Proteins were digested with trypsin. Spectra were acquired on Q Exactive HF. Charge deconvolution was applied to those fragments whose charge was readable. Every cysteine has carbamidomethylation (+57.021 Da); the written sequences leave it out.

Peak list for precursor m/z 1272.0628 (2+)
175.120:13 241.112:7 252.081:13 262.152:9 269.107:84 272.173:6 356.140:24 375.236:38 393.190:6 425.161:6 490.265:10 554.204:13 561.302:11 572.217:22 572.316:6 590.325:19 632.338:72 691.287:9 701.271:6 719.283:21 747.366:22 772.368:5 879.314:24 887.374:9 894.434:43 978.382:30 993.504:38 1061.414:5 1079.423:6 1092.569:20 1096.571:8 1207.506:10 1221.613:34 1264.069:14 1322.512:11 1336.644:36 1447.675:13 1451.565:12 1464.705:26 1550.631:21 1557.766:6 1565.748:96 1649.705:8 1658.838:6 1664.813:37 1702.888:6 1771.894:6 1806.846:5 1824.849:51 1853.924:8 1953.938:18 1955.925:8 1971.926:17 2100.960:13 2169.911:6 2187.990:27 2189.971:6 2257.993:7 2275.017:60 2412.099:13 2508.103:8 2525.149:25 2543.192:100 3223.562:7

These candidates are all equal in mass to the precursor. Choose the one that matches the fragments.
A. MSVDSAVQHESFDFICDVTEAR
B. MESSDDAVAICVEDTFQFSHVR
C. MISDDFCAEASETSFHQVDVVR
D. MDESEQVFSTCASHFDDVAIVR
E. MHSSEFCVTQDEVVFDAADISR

Selected: E, MHSSEFCVTQDEVVFDAADISR. b and y ions matched in the spectrum: 2 for A, 2 for B, 2 for C, 2 for D and 32 for E.

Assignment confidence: near certain, 99%
Peak annotations: 175.12 y1, 241.11 a2, 262.15 y2, 269.11 b2, 356.14 b3, 375.24 y3, 425.16 b4-H2O, 490.27 y4, 554.20 b5-H2O, 561.30 y5, 572.22 b5, 632.34 y6, 691.29 a6, 701.27 b6-H2O, 719.28 b6, 747.37 y7, 879.31 b7, 894.43 y8, 978.38 b8, 993.50 y9, 1061.41 b9-H2O, 1079.42 b9, 1092.57 y10, 1221.61 y11, 1322.51 b11, 1336.64 y12, 1447.68 y13-NH3, 1451.57 b12, 1464.71 y13, 1550.63 b13, 1565.75 y14, 1649.71 b14, 1664.81 y15, 1806.85 y16-H2O, 1824.85 y16, 1971.93 y17, 2100.96 y18, 2187.99 y19, 2257.99 y20-NH3, 2275.02 y20, 2412.10 y21